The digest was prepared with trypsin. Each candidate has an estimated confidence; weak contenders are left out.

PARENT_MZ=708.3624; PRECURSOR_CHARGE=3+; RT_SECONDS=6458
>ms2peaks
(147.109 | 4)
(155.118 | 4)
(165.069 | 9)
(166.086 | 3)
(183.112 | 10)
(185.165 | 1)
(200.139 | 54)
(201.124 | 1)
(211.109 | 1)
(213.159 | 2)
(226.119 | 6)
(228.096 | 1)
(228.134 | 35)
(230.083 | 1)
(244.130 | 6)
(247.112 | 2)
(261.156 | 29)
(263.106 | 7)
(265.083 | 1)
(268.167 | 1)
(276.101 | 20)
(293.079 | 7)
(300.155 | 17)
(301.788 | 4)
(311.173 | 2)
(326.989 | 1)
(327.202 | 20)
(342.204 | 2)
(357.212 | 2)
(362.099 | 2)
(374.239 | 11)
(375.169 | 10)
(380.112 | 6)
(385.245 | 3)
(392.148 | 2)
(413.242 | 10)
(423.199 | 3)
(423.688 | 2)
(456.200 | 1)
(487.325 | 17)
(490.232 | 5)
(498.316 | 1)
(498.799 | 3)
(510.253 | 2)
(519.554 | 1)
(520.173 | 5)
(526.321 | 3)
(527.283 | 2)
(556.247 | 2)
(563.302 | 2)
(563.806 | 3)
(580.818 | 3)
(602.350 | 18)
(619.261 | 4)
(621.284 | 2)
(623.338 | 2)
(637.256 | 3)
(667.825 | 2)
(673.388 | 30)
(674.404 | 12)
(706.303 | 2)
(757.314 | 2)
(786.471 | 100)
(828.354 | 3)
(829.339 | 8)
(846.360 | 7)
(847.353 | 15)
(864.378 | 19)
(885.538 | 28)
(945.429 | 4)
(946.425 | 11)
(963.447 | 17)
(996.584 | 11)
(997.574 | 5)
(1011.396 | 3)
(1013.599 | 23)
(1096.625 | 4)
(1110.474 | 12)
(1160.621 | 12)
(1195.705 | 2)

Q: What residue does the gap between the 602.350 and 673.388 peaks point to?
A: The peaks are 71.038 apart, matching alanine (A) with residue mass 71.037.

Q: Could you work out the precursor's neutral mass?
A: It comes to 2122.065 Da, via (m/z − 1.00728) × 3.

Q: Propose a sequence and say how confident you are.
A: NLVM[+31.9898]ESSAVM[+15.9949]QVLADLLNK
ID confidence: 0.90
Runners-up: nothing close

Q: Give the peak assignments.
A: 185.165 internal-LV-CO; 200.139 a2; 211.109 b2-NH3; 213.159 internal-LV; 228.134 b2; 244.130 y2-NH3; 247.112 internal-VM[+15.9949]; 261.156 y2; 263.106 internal-VM[+31.9898]; 265.083 internal-M[+31.9898]E-CO; 276.101 internal-M[+15.9949]Q; 293.079 internal-M[+31.9898]E; 300.155 internal-LAD; 327.202 b3; 342.204 internal-DLL; 357.212 y3-NH3; 362.099 internal-M[+31.9898]ES-H2O; 374.239 y3; 375.169 internal-VM[+15.9949]Q; 380.112 internal-M[+31.9898]ES; 392.148 internal-VM[+31.9898]E; 413.242 internal-LADL; 487.325 y4; 490.232 b4; 580.818 y10²⁺; 602.350 y5; 673.388 y6; 706.303 b6; 786.471 y7; 846.360 b8-H2O; 847.353 b8-NH3; 864.378 b8; 885.538 y8; 945.429 b9-H2O; 946.425 b9-NH3; 963.447 b9; 1013.599 y9; 1110.474 b10; 1160.621 y10; 1195.705 y11-CH4SO

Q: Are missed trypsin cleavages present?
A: No site was missed.